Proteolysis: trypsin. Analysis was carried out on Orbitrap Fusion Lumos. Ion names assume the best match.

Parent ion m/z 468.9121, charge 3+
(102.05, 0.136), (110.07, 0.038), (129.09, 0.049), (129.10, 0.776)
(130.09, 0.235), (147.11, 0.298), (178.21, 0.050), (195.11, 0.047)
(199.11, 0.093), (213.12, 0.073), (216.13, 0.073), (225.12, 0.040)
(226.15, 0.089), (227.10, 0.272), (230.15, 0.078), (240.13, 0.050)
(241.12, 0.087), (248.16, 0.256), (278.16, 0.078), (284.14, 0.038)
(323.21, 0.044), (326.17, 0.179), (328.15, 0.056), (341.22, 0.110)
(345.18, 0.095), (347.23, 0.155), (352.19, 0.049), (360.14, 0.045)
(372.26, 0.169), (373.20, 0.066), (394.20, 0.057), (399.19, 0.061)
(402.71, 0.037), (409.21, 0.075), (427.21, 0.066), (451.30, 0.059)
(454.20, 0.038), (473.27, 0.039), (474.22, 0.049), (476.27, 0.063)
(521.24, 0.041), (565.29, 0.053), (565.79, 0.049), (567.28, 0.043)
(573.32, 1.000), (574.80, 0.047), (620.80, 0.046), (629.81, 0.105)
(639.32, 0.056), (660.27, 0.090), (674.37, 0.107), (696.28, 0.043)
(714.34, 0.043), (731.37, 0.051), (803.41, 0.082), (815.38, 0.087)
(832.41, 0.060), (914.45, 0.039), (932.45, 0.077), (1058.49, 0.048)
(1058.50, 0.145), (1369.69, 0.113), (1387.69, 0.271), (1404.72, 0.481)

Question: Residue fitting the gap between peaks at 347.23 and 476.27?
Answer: The two peaks differ by 129.04; this matches glutamate (E), residue mass 129.04.

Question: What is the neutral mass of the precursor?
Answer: Mass (neutral) 1403.714 Da, computed as (m/z − 1.00728) × 3.

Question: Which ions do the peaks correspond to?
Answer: 147.11 [y1 +K], 248.16 [y2 +T], 347.23 [y3 +V], 476.27 [y4 +E], 573.32 [y5 +P], 674.37 [y6 +T], 803.41 [y7 +E], 932.45 [y8 +E], 345.18 [b3 +KES], 473.27 [b4 +K], 832.41 [b7 +EET], 1058.50 [b9 +PE], 629.81 [b11^2+ +VT], 129.10 [y1-H2O], 130.09 [y1-NH3], 914.45 [y8-H2O], 565.29 [y10-H2O^2+], 565.79 [y10-NH3^2+], 240.13 [b2-H2O], 241.12 [b2-NH3], 328.15 [b3-NH3], 714.34 [b6-NH3], 815.38 [b7-NH3], 521.24 [b9-NH3^2+], 620.80 [b11-H2O^2+], 230.15 [a2], 1404.72 [p], 199.11 [internal TP], 216.13 [internal SK], 227.10 [internal PE], 326.17 [internal PEV], 360.14 [internal EET], 474.22 [internal ESKE], 102.05 [immonium E]

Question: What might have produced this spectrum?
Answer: KESKEETPEVTK
ID confidence: firm, 99%

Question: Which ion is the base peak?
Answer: The ion observed at m/z 573.32 is y5. It represents the last 5 residues (PEVTK), charge 1+.

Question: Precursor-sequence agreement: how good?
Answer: The computed m/z is 468.9121; the error is therefore +0.1 ppm.

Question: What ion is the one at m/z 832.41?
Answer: m/z 832.41 corresponds to b7, i.e. the first 7 residues (KESKEET), charge 1+.

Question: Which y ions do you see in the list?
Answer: y1, y2, y3, y4, y5, y6, y7 and y8.